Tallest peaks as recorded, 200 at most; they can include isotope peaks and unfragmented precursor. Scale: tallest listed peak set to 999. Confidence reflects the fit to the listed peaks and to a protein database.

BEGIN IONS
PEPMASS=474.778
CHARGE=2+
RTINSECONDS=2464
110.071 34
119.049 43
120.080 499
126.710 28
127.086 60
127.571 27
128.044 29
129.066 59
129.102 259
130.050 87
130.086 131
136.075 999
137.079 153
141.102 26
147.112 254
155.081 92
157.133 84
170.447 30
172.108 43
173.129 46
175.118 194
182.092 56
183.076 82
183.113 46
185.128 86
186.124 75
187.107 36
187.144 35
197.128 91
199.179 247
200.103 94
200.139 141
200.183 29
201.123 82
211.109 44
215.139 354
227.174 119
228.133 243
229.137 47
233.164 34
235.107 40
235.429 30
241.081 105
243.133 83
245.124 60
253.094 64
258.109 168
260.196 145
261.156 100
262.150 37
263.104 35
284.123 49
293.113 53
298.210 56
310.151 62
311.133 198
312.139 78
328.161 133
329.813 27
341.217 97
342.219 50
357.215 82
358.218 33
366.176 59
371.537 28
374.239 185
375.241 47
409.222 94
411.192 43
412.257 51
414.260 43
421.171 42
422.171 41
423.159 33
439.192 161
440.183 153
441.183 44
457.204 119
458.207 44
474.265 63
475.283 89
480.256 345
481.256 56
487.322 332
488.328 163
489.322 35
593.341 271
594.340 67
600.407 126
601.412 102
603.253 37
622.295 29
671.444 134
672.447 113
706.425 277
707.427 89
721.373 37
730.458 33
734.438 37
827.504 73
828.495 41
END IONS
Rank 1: EILLAFSR
Estimated confidence: 0.99
Modifications: none
Elemental formula: C44H73N11O12
Theoretical neutral mass: 947.5440 Da
Intensity explained: 23%
Organism: Homo sapiens
Stretches of unproven order: E1-I2
Peaks accounted for: 175.12 is y1, 262.15 is y2, 409.22 is y3, 480.26 is y4, 593.34 is y5, 706.43 is y6, 243.13 is b2, 245.12 is y2-NH3, 215.14 is a2, 298.21 is internal LLA, 120.08 is immonium F, 481.26 is y4+i, 594.34 is y5+i, 707.43 is y6+i
Another precursor seems to contribute: QAQEYEALLNIK [z=3] - 147.11 is y1, 200.10 is b2, 260.20 is y2, 328.16 is b3, 374.24 is y3, 457.20 is b4, 487.32 is y4, 600.41 is y5, 671.44 is y6

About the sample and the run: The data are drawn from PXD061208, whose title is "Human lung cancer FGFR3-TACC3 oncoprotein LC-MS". The sample analysed here came from Homo sapiens. The enzyme used for digestion was trypsin. Instrument = Orbitrap Exploris 480; fragmentation = HCD.